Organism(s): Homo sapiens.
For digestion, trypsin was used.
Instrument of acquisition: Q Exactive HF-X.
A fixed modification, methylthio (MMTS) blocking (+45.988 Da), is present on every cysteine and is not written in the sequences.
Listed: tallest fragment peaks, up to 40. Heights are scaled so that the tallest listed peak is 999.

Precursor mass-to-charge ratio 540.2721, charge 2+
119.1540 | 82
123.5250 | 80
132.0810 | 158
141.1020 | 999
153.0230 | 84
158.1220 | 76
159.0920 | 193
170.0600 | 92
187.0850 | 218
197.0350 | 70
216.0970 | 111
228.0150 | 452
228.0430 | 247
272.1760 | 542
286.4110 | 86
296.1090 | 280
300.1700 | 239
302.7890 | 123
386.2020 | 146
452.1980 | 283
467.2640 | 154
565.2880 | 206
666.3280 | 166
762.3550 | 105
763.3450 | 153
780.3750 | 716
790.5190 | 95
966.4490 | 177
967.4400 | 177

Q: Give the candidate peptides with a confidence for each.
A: LWNTLGVCK
Reliability: very high

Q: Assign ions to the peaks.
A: y7+ 780.38, a2+ 272.18, y4+ 452.20, y2+ 296.11, b2+ 300.17, y5+ 565.29, imm. W 159.09, y8+ 966.45, y6+ 666.33, y7-NH3+ 763.35, int. NTLG 386.20, int. NT 216.10, y7-H2O+ 762.36

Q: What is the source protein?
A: Small ribosomal subunit protein RACK1 (RACK1, P63244), residues 131 to 139.

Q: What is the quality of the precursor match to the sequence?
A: Calc. m/z 540.2725, error -0.7 ppm.